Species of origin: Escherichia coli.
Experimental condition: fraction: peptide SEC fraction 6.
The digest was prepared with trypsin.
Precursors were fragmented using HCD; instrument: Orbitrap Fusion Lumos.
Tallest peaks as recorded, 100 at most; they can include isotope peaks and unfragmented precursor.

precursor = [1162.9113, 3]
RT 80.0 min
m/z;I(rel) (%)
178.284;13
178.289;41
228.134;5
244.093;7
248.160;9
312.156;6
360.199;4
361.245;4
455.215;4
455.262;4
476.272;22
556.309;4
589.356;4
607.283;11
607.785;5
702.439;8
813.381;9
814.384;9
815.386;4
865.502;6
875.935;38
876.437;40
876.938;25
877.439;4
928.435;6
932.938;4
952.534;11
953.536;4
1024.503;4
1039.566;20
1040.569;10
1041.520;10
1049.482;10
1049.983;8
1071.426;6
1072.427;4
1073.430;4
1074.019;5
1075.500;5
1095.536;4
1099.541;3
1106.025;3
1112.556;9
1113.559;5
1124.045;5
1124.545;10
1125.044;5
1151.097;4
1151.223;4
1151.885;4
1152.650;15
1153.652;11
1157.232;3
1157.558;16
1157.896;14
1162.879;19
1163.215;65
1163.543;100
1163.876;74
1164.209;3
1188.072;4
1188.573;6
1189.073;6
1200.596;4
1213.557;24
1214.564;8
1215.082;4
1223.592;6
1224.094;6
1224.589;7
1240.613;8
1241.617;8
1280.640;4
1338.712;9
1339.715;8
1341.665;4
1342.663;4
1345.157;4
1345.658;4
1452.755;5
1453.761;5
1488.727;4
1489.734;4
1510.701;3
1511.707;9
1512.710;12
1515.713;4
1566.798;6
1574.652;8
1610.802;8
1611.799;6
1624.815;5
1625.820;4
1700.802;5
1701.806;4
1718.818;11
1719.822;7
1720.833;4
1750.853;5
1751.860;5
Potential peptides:
  GGLNLTNEELAQTFTEW[Oxidation]NNGELSSYLIDITK [0.90]
Formula: C153H236N38O55
Explained intensity: 44%
Bond coverage: 22 of 30
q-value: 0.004
From protein: 6-phosphogluconate dehydrogenase, decarboxylating (gnd, P00350)
Species: Escherichia coli
Precursor neutral mass: 3485.712 Da
Order not shown by the fragments: G1-L3, N4-L5, N7-E9, T15-E16, G20-E21, T30-K31
Explained peaks: {"248.160": "y2", "361.245": "y3", "476.272": "y4", "589.356": "y5", "702.439": "y6", "865.502": "y7", "952.534": "y8", "1039.566": "y9", "1152.650": "y10", "1338.712": "y12", "1452.755": "y13", "1566.798": "y14", "1124.045": "y19++", "1188.072": "y20++", "1223.592": "y21++", "228.134": "b3", "455.262": "b5", "556.309": "b6", "928.435": "b9", "1041.520": "b10", "1112.556": "b11", "1240.613": "b12", "1341.665": "b13", "1488.727": "b14", "1718.818": "b16", "1750.853": "y15-H2O", "875.935": "y15-H2O++", "1215.082": "y21-NH3++", "1024.503": "b10-NH3", "1095.536": "b11-NH3", "1700.802": "b16-H2O", "244.093": "NE internal", "876.437": "y15-H2O++ isotope", "876.938": "y15-H2O++ 2nd isotope", "877.439": "y15-H2O++ 3rd isotope", "953.536": "y8 isotope", "1040.569": "y9 isotope", "1113.559": "b11 isotope", "1124.545": "y19++ isotope", "1125.044": "y19++ 2nd isotope", "1153.652": "y10 isotope", "1188.573": "y20++ isotope", "1189.073": "y20++ 2nd isotope", "1224.094": "y21++ isotope", "1224.589": "y21++ 2nd isotope", "1241.617": "b12 isotope", "1339.715": "y12 isotope", "1342.663": "b13 isotope", "1453.761": "y13 isotope", "1489.734": "b14 isotope", "1701.806": "b16-H2O isotope", "1719.822": "b16 isotope", "1720.833": "b16 2nd isotope", "1751.860": "y15-H2O isotope"}